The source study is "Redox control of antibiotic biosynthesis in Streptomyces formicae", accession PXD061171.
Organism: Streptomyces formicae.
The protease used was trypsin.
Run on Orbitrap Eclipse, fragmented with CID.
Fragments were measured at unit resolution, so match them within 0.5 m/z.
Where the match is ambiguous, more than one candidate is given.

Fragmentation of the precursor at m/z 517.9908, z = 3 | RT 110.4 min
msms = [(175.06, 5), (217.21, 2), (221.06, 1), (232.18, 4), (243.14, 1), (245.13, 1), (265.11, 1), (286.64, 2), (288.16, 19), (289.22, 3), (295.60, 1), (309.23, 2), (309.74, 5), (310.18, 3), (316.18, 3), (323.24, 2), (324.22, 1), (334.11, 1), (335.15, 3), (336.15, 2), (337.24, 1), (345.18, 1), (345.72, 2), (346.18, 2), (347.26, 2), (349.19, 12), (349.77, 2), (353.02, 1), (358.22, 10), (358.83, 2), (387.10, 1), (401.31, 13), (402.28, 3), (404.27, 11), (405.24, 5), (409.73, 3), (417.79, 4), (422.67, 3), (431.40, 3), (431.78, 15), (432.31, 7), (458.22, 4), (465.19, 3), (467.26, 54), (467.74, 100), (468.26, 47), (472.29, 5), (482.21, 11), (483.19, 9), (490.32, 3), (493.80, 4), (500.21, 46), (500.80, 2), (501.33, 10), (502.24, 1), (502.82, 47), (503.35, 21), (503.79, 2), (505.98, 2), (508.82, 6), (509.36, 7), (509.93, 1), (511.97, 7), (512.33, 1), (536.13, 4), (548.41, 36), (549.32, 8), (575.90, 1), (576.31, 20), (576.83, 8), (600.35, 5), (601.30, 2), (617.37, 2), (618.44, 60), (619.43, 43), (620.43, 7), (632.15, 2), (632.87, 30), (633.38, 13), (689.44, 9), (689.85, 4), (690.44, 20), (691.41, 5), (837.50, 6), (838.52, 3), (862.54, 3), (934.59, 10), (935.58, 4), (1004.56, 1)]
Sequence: [+304.2071]-VLTPFAAFLIR
Estimated confidence: 0.75
Other candidates: [+304.2071]-VLTPFAAFLLR (0.25)
Measured neutral mass: 1550.951 Da
Labelled peaks under the best match:
  175.06 y1
  288.16 y2
  401.31 y3
  548.41 y4
  310.18 y5 2+
  690.44 y6
  345.72 y6 2+
  837.50 y7
  934.59 y8
  404.27 b1
  618.44 b3
  358.22 b4 2+
  862.54 b5
  431.78 b5 2+
  467.26 b6 2+
  502.82 b7 2+
  576.31 b8 2+
  632.87 b9 2+
  689.44 b10 2+
  493.80 b7-H2O 2+
  402.28 y3 isotope
  549.32 y4 isotope
  691.41 y6 isotope
  838.52 y7 isotope
  935.58 y8 isotope